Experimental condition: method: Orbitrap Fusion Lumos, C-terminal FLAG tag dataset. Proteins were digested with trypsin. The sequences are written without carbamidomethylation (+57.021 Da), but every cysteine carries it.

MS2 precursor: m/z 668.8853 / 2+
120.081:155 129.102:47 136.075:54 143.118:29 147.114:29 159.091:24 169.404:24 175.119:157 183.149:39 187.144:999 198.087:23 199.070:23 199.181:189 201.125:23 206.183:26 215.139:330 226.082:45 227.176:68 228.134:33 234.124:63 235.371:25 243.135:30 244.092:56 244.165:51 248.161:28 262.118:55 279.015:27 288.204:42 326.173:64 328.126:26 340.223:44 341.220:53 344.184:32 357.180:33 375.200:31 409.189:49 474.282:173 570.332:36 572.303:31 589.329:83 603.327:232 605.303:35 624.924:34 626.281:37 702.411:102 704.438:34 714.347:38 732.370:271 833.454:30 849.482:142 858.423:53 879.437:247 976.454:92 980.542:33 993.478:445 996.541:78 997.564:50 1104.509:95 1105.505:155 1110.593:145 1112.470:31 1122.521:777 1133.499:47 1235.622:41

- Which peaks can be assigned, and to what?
  147.11: y1 +K, 248.16: y2 +T, 589.33: y5 +NQV, 702.41: y6 +I, 849.48: y7 +F, 996.54: y8 +F, 1110.59: y9 +N, 227.18: b2 +LL, 341.22: b3 +N, 129.10: y1-H2O, 572.30: y5-NH3, 603.33: y10-H2O++, 199.18: a2, 375.20: int. LNF, 409.19: int. NFF, 120.08: immonium F

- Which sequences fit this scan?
  1. LLNFFINQVTK (0.99)
Looks chimeric with: TLENFEEWLR (2+), giving 175.12: y1, 215.14: b2, 288.20: y2, 344.18: b3, 474.28: y3, 732.37: y5, 879.44: y6, 993.48: y7, 1122.52: y8